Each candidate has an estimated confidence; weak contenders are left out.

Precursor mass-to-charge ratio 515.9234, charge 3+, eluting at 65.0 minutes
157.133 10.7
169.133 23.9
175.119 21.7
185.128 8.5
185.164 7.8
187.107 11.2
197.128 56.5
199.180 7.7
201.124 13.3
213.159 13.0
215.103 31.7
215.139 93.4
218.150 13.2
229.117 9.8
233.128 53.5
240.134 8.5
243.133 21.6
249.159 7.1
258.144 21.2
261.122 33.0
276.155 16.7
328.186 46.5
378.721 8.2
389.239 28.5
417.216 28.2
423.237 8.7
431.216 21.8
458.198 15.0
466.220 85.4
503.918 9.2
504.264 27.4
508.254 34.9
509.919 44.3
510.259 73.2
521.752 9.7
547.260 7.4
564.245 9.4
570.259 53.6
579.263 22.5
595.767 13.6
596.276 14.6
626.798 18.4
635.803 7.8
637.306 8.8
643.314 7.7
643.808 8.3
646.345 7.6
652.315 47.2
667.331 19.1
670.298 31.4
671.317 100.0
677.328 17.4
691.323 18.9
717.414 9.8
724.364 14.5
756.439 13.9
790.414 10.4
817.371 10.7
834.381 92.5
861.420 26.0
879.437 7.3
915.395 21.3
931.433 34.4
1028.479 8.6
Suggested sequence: EILDRDHYDLEK
Assignment confidence: confident
Runners-up: none
PTMs: none
Calculated monoisotopic mass: 1544.7471 Da
Precursor error: +0.8 ppm
Explained intensity: 35%
Organism: Aquifex aeolicus
Observed mass: 1544.748 Da
Residues whose order the peaks leave open: E1-I2, D4-H7, E11-K12
What each peak is:
157.133 10.7 n/a
169.133 23.9 n/a
175.119 21.7 n/a
185.128 8.5 n/a
185.164 7.8 n/a
187.107 11.2 n/a
197.128 56.5 n/a
199.180 7.7 n/a
201.124 13.3 n/a
213.159 13.0 n/a
215.103 31.7 n/a
215.139 93.4 a2
218.150 13.2 n/a
229.117 9.8 n/a
233.128 53.5 n/a
240.134 8.5 n/a
243.133 21.6 b2
249.159 7.1 n/a
258.144 21.2 y2-H2O
261.122 33.0 n/a
276.155 16.7 y2
328.186 46.5 n/a
378.721 8.2 n/a
389.239 28.5 y3
417.216 28.2 n/a
423.237 8.7 n/a
431.216 21.8 b7-H2O(2+)
458.198 15.0 n/a
466.220 85.4 n/a
503.918 9.2 n/a
504.264 27.4 y4
508.254 34.9 n/a
509.919 44.3 p-H2O(3+)
510.259 73.2 n/a
521.752 9.7 b8(2+)
547.260 7.4 n/a
564.245 9.4 n/a
570.259 53.6 b9-H2O(2+)
579.263 22.5 b9(2+)
595.767 13.6 y9(2+)
596.276 14.6 n/a
626.798 18.4 b10-H2O(2+)
635.803 7.8 b10(2+)
637.306 8.8 n/a
643.314 7.7 y10-H2O(2+)
643.808 8.3 y10-NH3(2+)
646.345 7.6 n/a
652.315 47.2 y10(2+)
667.331 19.1 y5
670.298 31.4 n/a
671.317 100.0 n/a
677.328 17.4 n/a
691.323 18.9 b11-H2O(2+)
717.414 9.8 n/a
724.364 14.5 b6-H2O
756.439 13.9 n/a
790.414 10.4 n/a
817.371 10.7 n/a
834.381 92.5 n/a
861.420 26.0 b7-H2O
879.437 7.3 b7
915.395 21.3 n/a
931.433 34.4 n/a
1028.479 8.6 n/a

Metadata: This one is from Aquifex aeolicus. Experimental condition: strain: VF5; material: cells; medium: SME mineral medium with thiosulfate under H2/CO2; time: late exponential phase; extract: total protein extract (5% SDS), S-Trap digestion. Proteins were proteolysed with trypsin. Fragmentation by HCD; spectra measured on Q Exactive.